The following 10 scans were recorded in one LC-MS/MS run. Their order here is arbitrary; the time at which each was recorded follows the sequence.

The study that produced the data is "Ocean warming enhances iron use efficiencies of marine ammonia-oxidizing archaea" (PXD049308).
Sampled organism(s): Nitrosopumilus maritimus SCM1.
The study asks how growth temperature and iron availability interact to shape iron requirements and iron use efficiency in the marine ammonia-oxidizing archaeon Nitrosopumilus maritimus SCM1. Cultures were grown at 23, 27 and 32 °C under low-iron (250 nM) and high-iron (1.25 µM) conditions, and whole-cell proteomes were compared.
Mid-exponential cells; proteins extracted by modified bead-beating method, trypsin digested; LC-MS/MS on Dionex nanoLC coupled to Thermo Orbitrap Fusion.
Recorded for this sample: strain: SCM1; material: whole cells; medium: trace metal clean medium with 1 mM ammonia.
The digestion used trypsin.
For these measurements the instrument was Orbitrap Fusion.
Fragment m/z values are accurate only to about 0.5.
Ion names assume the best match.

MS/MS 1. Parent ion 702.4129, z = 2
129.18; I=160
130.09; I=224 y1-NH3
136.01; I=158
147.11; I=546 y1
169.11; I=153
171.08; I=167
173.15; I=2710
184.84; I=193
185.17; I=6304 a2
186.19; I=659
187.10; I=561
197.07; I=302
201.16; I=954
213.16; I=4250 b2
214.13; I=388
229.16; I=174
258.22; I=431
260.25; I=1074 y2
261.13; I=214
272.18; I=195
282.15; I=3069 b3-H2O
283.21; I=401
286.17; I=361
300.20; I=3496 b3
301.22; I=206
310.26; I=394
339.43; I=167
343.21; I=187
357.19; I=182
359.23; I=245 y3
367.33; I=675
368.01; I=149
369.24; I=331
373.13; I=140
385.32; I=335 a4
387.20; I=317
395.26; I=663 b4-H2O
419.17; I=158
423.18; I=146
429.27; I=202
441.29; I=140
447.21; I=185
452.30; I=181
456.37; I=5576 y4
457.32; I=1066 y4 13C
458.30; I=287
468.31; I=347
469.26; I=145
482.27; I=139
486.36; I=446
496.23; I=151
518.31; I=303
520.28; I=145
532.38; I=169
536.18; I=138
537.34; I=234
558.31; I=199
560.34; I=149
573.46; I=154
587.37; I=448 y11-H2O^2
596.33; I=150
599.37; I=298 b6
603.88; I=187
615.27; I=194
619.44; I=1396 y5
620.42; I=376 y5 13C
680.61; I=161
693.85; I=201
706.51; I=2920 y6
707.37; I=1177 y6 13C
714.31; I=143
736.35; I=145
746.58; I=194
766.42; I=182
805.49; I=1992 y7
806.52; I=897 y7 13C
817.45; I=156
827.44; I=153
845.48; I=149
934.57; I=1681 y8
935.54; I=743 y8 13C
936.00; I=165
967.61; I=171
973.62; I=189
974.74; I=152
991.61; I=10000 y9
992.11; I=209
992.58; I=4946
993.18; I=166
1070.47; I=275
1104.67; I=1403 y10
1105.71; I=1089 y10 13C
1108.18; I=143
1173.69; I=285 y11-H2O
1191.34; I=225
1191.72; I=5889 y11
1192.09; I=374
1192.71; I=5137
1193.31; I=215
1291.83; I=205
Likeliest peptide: LVSIGEVSYPVLK
Confidence: 0.99
Recorded at 34.9 min

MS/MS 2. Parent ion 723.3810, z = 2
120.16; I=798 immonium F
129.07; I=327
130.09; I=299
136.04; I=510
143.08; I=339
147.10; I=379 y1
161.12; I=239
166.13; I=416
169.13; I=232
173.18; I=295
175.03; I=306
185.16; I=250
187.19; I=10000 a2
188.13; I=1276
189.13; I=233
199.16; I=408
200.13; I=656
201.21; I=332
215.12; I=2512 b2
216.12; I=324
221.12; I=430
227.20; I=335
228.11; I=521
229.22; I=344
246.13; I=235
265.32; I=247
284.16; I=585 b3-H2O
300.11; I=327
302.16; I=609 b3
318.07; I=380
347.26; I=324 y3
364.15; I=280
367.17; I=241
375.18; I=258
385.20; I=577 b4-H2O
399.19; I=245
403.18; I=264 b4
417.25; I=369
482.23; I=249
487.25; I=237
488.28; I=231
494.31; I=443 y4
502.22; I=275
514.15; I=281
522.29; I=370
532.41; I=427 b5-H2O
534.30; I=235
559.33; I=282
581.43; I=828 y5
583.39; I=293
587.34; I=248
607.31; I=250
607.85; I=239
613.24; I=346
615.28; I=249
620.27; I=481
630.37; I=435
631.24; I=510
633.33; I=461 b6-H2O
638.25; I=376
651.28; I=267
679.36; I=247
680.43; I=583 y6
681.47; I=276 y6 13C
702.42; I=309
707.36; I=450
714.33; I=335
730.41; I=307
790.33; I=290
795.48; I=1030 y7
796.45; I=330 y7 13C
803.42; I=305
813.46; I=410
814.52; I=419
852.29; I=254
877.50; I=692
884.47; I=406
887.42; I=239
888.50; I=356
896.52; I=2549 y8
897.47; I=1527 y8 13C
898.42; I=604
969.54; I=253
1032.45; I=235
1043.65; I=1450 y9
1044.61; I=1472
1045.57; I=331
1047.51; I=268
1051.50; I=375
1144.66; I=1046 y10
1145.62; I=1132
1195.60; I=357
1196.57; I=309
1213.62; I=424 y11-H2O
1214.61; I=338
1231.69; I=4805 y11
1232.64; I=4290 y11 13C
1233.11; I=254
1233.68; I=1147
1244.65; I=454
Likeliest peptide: TISTFTDVSFTVK
Confidence: 0.99
Recorded at 56.3 min

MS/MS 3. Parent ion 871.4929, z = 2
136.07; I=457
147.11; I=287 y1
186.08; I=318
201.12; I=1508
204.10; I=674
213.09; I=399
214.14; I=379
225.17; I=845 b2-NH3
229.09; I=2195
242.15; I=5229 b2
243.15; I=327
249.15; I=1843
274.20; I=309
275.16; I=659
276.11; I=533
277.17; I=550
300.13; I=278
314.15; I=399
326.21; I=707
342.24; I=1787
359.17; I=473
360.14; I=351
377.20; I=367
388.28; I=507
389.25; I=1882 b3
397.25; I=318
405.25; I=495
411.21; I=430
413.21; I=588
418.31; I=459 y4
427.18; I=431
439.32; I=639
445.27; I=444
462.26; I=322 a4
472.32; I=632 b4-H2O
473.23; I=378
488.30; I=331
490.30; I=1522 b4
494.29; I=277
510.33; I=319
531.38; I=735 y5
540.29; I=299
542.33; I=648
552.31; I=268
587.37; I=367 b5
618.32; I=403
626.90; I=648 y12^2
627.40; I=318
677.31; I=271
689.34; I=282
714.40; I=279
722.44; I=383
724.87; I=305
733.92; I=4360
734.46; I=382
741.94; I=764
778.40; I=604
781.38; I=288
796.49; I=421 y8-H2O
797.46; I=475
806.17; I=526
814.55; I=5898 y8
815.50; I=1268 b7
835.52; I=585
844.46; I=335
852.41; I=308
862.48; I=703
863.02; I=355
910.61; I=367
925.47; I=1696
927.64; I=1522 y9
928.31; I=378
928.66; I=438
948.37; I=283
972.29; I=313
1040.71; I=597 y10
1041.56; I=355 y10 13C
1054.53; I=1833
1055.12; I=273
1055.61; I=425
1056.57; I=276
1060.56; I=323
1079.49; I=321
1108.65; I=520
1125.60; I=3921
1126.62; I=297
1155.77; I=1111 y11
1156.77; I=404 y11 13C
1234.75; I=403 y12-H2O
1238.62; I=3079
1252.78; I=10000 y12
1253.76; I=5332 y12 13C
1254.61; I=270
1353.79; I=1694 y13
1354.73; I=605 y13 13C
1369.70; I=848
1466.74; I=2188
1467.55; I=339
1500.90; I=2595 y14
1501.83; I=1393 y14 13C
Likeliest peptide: IQFTPDLLPADILGTK
Confidence: 0.98
Recorded at 49.8 min

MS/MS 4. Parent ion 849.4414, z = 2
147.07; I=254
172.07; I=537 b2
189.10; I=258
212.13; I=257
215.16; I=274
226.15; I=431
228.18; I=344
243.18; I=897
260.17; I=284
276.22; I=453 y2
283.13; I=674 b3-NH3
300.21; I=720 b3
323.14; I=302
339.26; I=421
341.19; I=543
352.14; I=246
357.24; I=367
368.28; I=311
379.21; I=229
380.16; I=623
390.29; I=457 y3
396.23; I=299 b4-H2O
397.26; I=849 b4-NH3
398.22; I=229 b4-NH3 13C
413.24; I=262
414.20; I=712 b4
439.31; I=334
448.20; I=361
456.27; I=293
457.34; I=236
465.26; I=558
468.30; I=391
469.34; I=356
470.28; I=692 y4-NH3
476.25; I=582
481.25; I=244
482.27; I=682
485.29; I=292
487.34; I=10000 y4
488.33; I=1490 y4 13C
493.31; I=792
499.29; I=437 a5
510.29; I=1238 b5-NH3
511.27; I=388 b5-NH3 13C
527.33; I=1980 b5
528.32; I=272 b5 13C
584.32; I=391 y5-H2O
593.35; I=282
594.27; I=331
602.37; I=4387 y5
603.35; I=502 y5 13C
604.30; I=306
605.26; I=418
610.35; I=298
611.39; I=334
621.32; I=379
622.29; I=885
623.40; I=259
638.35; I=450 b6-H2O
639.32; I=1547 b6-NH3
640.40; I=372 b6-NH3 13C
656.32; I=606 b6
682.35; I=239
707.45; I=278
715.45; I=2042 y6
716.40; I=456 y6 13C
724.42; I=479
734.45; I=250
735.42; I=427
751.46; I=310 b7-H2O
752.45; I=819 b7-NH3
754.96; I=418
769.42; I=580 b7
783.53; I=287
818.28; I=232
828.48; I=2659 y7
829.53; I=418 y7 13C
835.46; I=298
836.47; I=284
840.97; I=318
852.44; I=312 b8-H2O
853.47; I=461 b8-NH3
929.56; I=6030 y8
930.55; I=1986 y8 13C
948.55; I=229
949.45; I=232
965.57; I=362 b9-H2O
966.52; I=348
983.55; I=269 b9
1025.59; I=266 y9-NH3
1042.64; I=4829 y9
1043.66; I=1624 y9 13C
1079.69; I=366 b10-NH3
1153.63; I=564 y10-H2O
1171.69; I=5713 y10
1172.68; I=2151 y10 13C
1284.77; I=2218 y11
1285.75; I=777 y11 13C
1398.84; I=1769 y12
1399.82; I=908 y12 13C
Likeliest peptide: GNQNLEITLIDPNEK
Confidence: 0.99
Recorded at 30.1 min

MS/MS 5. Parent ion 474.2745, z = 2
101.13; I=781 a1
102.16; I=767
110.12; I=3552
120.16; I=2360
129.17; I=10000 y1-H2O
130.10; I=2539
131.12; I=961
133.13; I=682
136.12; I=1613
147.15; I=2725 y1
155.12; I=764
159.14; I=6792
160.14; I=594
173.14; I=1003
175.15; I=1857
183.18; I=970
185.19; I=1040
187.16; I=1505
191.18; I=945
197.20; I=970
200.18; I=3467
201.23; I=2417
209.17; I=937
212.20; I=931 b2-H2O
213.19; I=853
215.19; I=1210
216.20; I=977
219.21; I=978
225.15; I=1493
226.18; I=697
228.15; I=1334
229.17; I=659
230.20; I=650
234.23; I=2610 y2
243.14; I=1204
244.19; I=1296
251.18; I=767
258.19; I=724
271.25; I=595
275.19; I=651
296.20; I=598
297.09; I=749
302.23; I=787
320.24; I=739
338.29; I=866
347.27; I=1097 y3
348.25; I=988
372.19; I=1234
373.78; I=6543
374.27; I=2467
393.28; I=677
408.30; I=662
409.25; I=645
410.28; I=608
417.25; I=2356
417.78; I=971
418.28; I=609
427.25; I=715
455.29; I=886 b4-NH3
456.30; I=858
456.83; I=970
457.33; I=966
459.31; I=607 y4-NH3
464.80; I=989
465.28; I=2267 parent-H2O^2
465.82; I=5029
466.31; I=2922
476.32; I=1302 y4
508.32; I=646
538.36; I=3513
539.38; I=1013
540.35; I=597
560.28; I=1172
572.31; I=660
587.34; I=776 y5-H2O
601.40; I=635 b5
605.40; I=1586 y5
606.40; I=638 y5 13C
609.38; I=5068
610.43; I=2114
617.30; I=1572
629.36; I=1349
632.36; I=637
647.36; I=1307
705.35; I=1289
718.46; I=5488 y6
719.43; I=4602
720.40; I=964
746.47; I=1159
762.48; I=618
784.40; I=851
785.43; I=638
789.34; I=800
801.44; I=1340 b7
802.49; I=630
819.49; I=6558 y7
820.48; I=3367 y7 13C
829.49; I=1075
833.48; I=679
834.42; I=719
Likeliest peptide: KTLEELSK
Confidence: 0.99
Recorded at 6.7 min

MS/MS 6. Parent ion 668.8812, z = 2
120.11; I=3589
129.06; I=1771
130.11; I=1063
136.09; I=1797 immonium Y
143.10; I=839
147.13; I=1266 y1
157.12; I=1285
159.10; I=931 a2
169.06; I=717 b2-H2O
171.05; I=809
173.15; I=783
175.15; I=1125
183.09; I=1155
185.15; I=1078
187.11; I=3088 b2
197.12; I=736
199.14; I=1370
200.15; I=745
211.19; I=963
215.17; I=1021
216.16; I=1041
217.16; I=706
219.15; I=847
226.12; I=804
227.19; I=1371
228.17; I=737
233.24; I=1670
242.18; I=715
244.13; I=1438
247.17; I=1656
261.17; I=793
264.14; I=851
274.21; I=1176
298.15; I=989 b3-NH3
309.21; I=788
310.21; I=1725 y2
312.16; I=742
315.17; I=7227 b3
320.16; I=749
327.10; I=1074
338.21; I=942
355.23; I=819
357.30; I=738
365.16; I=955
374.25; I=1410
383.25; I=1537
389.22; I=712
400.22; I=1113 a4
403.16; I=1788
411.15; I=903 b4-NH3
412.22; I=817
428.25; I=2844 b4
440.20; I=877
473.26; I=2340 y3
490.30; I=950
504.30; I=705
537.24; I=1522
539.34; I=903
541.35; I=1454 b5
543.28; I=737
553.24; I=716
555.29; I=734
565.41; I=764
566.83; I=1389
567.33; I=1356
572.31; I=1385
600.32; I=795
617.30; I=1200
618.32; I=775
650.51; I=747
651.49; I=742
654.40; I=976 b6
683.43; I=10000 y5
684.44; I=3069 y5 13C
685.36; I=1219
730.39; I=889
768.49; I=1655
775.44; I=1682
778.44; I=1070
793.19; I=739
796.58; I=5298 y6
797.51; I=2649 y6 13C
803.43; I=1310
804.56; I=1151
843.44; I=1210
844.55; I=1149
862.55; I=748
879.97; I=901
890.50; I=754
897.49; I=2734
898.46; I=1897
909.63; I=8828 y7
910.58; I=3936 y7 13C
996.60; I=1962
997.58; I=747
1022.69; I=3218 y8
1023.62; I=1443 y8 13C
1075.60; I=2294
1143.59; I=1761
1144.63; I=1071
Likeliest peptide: ADQILLPLYYK
Confidence: 0.99
Recorded at 39.0 min

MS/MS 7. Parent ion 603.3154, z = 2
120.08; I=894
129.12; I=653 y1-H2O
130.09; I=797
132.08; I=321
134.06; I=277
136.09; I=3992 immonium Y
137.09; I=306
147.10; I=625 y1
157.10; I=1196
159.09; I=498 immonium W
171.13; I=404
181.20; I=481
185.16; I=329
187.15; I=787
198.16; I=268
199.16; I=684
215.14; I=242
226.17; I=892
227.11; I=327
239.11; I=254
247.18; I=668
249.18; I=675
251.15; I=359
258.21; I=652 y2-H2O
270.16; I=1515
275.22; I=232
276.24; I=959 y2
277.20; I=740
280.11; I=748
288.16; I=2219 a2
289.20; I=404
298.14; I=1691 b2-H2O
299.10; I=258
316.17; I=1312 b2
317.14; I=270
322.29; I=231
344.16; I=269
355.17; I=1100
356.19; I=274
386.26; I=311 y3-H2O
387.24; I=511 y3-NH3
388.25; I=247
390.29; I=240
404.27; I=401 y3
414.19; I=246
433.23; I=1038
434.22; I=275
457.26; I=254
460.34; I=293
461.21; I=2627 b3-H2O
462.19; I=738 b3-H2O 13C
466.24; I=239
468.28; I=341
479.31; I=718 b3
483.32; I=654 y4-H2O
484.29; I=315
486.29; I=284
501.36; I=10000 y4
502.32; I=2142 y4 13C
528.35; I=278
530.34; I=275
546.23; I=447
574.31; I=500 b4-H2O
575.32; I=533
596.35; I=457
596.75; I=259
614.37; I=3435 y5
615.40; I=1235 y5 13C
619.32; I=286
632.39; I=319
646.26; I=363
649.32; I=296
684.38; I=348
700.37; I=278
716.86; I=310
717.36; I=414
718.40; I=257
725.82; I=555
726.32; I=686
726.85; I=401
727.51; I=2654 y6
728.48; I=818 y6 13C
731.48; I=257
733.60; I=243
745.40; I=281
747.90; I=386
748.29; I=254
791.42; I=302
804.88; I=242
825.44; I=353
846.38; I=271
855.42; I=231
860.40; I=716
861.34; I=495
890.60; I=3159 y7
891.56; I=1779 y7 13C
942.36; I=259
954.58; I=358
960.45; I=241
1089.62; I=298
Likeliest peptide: EWYLLPQEK
Confidence: 0.99
Recorded at 33.8 min

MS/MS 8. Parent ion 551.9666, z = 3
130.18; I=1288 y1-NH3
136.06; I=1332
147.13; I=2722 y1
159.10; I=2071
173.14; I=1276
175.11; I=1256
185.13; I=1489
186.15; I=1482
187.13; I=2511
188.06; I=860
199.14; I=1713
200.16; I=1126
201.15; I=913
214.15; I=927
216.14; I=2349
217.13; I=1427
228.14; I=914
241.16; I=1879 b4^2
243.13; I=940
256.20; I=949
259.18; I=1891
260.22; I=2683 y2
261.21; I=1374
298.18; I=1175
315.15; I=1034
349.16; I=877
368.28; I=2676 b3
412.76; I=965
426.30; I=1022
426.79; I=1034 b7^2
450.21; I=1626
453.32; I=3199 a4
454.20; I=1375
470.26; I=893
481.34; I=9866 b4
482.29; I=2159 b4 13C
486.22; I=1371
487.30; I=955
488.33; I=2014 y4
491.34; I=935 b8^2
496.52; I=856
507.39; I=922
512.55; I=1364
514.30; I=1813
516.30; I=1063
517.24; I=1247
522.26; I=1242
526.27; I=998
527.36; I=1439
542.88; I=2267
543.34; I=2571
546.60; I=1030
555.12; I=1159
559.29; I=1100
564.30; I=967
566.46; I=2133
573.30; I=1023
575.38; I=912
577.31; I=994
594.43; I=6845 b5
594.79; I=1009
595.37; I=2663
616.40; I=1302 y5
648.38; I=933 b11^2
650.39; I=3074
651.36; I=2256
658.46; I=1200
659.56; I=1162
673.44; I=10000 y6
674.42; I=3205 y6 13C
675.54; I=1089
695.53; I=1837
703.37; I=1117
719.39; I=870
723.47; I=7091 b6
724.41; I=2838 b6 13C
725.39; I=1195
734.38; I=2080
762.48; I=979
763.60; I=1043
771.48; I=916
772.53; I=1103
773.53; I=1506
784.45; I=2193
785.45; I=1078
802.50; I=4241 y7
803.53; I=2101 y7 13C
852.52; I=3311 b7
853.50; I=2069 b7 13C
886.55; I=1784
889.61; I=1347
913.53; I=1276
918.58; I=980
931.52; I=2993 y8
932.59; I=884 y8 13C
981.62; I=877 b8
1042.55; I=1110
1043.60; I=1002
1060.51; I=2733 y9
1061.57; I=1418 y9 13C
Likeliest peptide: RPNLLEEEGQEVLK
Confidence: 0.99
Recorded at 27.9 min

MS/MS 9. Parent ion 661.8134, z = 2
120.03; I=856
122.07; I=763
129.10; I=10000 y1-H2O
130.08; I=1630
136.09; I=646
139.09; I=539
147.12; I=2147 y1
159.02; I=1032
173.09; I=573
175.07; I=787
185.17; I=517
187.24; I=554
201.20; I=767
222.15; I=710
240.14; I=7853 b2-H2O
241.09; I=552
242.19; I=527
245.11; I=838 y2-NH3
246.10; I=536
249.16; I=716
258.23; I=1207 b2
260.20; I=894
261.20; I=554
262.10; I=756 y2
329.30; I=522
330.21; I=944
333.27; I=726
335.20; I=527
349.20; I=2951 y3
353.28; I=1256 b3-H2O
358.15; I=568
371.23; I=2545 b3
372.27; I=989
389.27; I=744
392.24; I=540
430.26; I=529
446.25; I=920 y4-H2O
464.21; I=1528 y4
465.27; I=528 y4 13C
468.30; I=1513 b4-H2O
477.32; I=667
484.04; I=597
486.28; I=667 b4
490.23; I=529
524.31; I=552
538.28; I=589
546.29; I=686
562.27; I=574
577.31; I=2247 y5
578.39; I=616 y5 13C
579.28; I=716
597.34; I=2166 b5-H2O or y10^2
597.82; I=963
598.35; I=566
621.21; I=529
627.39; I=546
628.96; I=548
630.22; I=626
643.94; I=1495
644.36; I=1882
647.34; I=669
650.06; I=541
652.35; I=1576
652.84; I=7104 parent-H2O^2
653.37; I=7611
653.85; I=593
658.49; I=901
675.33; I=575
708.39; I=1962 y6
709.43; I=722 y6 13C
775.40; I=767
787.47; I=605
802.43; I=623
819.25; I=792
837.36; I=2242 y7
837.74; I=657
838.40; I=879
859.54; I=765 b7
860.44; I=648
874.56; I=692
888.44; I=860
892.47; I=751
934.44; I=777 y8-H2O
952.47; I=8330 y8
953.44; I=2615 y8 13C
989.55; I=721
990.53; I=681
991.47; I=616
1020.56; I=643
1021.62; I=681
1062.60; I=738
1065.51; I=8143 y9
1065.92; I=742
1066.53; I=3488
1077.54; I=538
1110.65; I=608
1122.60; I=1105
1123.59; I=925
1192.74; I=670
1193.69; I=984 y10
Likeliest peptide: EKIDEMLDSDK
Confidence: 0.99
Recorded at 16.2 min

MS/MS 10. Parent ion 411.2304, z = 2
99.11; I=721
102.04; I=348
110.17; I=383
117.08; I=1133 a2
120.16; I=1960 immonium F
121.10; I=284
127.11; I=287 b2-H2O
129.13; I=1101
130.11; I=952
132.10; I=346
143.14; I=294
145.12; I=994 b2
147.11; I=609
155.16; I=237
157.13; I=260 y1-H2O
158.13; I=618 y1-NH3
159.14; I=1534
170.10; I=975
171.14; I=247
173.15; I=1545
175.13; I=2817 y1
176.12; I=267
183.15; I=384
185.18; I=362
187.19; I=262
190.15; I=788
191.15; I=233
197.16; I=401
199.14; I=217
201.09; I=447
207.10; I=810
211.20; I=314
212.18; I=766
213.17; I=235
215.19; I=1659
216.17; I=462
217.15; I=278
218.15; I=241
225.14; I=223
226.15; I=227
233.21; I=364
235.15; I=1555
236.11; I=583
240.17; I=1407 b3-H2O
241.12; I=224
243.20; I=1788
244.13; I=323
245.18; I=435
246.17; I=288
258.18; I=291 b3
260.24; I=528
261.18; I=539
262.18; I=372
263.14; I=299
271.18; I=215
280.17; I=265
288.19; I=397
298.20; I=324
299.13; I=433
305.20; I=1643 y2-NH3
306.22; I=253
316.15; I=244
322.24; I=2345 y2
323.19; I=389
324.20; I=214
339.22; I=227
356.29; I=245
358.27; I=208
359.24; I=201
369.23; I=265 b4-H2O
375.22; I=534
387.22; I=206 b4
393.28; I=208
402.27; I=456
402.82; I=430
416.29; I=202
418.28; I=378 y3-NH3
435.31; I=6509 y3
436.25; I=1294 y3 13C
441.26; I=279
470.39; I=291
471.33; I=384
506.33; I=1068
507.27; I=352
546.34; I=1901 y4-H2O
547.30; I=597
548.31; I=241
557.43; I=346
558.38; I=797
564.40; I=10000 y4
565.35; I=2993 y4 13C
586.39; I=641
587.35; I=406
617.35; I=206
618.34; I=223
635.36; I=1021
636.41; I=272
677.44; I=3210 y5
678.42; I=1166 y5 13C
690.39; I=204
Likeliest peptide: GSLEIFR
Confidence: 0.99
Recorded at 24.4 min